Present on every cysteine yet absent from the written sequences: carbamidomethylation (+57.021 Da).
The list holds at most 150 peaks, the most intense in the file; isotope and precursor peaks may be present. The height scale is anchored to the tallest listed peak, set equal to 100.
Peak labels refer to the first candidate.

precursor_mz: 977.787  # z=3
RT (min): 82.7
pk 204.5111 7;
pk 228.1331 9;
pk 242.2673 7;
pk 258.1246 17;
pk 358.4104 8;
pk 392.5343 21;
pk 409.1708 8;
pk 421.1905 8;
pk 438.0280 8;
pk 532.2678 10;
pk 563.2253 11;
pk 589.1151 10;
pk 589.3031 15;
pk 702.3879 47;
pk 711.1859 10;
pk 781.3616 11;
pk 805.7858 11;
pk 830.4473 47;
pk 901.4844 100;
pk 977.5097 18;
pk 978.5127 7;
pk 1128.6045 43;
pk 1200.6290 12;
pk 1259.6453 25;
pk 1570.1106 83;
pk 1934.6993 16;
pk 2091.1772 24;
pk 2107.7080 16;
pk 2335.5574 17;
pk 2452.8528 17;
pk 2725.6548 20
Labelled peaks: 228.1331: NI internal, 258.1246: b2, 409.1708: SSYA internal, 421.1905: ICF internal, 589.3031: y5, 702.3879: y6, 830.4473: y7, 901.4844: y8, 1128.6045: y10, 1259.6453: y11
Call: AWEDDNICFISSYAMNLAQINNSVR, probability 0.90
Chemical formula: C126H191N35O42S2
Bond coverage: 7 of 24
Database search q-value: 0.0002
From protein: Ubiquitin carboxyl-terminal hydrolase (G4LXM5)
Residues: 173-197
Protein's organism: Schistosoma mansoni
Residues whose order the peaks leave open: A1-W2, E3-A14, N16-L17, N21-R25

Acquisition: The sample derives from Schistosoma mansoni. Conditions of this sample: material: esophageal fragment; time: adult, 45 days after mouse infection. For digestion, trypsin was used.